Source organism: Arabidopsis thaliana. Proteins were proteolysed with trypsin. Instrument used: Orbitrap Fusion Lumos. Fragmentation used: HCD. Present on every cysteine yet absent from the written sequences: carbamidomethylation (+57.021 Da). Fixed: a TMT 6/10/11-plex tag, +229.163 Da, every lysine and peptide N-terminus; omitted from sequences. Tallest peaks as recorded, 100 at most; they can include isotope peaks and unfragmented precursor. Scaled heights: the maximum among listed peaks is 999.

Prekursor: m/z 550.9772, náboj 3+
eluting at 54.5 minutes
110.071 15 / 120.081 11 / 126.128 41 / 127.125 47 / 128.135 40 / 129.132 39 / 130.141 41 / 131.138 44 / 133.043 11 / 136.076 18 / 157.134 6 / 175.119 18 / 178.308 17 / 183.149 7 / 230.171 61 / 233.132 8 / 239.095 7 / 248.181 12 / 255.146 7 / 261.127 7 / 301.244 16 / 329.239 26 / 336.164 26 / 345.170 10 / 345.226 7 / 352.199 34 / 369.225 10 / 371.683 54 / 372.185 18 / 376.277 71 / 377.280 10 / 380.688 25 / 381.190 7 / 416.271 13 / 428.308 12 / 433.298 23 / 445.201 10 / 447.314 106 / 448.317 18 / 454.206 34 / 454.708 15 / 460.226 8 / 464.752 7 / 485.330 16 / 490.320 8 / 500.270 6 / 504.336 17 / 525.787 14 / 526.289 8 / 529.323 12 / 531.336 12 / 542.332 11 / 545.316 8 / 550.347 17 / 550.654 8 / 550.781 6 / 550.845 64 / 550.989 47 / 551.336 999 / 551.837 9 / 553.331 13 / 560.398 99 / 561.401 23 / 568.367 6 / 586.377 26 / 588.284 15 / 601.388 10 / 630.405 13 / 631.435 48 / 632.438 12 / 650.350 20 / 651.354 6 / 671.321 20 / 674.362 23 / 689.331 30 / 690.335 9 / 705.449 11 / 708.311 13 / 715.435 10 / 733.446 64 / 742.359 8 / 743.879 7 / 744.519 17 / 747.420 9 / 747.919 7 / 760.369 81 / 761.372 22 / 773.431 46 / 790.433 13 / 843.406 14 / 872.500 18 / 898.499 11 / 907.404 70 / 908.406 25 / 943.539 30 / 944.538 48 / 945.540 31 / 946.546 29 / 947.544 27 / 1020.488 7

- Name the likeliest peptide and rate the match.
  #1 DDQTAM[Oxidation]LALAK | firm, 99%

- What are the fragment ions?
  reporter at 126.128 | reporter at 127.125 | reporter at 128.135 | reporter at 129.132 | reporter at 130.141 | reporter at 131.138 | whole tag at 230.171 | y1 at 376.277 | y1 isotope at 377.280 | y2 at 447.314 | y2 isotope at 448.317 | b2 at 460.226 | y3 at 560.398 | y3 isotope at 561.401 | b3 at 588.284 | y4 at 631.435 | y4 isotope at 632.438 | b4-H2O at 671.321 | b4 at 689.331 | b4 isotope at 690.335 | b5-H2O at 742.359 | y5 at 744.519 | b5 at 760.369 | b5 isotope at 761.372 | b6-CH4SO at 843.406 | b6 at 907.404 | b6 isotope at 908.406 | b7 at 1020.488

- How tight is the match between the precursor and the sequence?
  The computed m/z is 550.9761; the error is therefore +2.0 ppm.

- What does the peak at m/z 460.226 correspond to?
  The peak at m/z 460.226 comes from b2, that is, the first 2 residues (DD), charge 1+.